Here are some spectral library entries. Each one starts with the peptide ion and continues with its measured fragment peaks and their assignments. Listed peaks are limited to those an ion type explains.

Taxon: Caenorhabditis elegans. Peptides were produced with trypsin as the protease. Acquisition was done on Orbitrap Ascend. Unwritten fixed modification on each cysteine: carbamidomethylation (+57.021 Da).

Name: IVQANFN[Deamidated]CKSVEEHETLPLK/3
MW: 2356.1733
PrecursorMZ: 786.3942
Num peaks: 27
129.102 13 y1-H2O
130.086 12 y1-NH3
147.113 29 y1
185.165 44 a2
213.160 19 b2
341.218 13 b3
357.249 77 y3
470.333 9 y4
571.382 11 y5
597.822 13 y10 2+
700.422 12 y6
715.680 18 y18 3+
748.703 12 y19 3+
776.882 100 y13-NH3 2+
837.482 20 y7
842.915 15 y14 2+
916.450 13 y15 2+
966.526 15 y8
973.471 22 y16 2+
1000.972 11 b17 2+
1008.988 47 y17 2+
1064.006 9 y18-H2O 2+
1064.506 26 y18-NH3 2+
1073.017 31 y18 2+
1095.567 24 y9
1194.636 24 y10
1281.670 14 y11
Posterior probability: 0.95

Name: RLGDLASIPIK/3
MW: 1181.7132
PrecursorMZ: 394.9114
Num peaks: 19
86.096 32 immonium L/I
129.102 6 y1-H2O
130.086 5 y1-NH3
147.113 16 y1
183.149 18 internal IP-CO
211.144 11 internal IP
213.112 39 b4-NH3 2+
260.197 7 y2
357.249 64 y3
442.241 100 b4
470.334 6 y4
555.325 58 b5
557.366 33 y5
598.368 4 a6
610.393 4 y6-H2O
626.362 11 b6
628.402 15 y6
695.383 13 b7-H2O
713.396 10 b7
Posterior probability: 0.99